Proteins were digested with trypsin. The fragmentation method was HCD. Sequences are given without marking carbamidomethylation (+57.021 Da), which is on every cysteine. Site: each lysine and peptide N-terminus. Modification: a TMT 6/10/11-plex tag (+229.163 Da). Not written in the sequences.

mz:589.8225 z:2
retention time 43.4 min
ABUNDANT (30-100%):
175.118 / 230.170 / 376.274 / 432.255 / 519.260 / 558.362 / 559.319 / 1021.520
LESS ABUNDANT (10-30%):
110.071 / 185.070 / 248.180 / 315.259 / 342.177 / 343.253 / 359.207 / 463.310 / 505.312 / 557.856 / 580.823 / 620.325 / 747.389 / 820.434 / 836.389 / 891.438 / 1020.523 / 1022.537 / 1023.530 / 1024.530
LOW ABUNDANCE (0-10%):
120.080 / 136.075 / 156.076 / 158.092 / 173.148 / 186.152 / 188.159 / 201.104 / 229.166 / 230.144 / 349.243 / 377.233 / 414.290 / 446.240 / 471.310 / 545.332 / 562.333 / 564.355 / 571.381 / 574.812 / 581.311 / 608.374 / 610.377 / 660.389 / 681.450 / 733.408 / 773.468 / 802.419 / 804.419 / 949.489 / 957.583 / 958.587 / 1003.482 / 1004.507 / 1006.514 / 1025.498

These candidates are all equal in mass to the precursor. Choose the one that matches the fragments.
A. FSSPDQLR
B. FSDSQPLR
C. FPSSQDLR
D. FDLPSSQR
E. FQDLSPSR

Which one? E, FQDLSPSR. b and y ions with a match: 5 for A, 5 for B, 5 for C, 4 for D and 10 for E.

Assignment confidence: 95%
Fragment annotation: 230.17 [whole tag]; 175.12 [y1]; 559.32 [y5]; 620.33 [b3]; 820.43 [b5]; 580.82 [prec-H2O^2+]; 359.21 [y3]; 342.18 [y3-NH3]; 1004.51 [b7]; 802.42 [y7]; 733.41 [b4]; 446.24 [y4]; 120.08 [immonium F]; 158.09 [y1-NH3]; 349.24 [a1]; 377.23 [b1]; 581.31 [prec-NH3^2+]